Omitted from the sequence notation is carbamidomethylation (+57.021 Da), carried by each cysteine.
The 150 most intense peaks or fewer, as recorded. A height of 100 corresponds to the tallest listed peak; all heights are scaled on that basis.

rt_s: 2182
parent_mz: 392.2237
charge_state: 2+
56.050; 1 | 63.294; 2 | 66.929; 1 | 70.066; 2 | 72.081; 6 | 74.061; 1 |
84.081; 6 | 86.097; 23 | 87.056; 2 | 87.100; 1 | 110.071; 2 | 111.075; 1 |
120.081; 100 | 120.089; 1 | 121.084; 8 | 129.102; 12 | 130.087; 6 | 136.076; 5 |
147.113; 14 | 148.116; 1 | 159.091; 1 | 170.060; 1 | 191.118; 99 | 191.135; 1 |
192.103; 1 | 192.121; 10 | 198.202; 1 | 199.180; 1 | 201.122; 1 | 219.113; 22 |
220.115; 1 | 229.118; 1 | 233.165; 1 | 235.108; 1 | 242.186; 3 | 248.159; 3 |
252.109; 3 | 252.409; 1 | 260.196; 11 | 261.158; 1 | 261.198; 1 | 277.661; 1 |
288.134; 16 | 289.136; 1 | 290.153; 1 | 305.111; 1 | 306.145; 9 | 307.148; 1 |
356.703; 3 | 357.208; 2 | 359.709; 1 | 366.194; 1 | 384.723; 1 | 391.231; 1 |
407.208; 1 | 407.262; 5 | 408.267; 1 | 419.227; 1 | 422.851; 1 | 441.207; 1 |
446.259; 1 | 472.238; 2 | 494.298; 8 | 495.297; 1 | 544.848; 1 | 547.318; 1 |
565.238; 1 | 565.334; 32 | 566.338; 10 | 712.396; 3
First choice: AFASFLK
Estimated probability: 0.99
Modified residues: none; Error: +0.2 ppm; Intensity explained: 89%; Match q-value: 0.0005; Residues whose order the peaks leave open: none
Interpreted peaks:
120.081  Imm-F
191.118  a2
565.334  y5
86.097  Imm-L/I
219.113  b2
288.134  internal FAS-H2O
147.113  y1
129.102  y1-H2O
260.196  y2
566.338  y5 iso1
192.121  a2 iso1
306.145  internal FAS
121.084  Imm-F iso1
494.298  y4
84.081  Imm-K-NH3
130.087  y1-NH3
407.262  y3
356.703  y6^2+
712.396  y6
242.186  y2-H2O
357.208  y6^2+ iso1
233.165  internal FL-CO
220.115  b2 iso1
307.148  internal FAS iso1
495.297  y4 iso1
289.136  internal FAS-H2O iso1
419.227  internal ASFL
235.108  internal SF
547.318  y5-H2O
408.267  y3 iso1
261.158  internal FL
261.198  y2 iso1
87.100  Imm-L/I iso1
148.116  y1 iso1
290.153  b3

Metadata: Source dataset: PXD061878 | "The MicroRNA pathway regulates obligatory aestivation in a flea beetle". The sample comes from Psylliodes chrysocephalus. The sample: material: whole body, adult females (pool of 4). Protease: trypsin. The peptide ions were fragmented by HCD; the mass spectrometer was Q Exactive.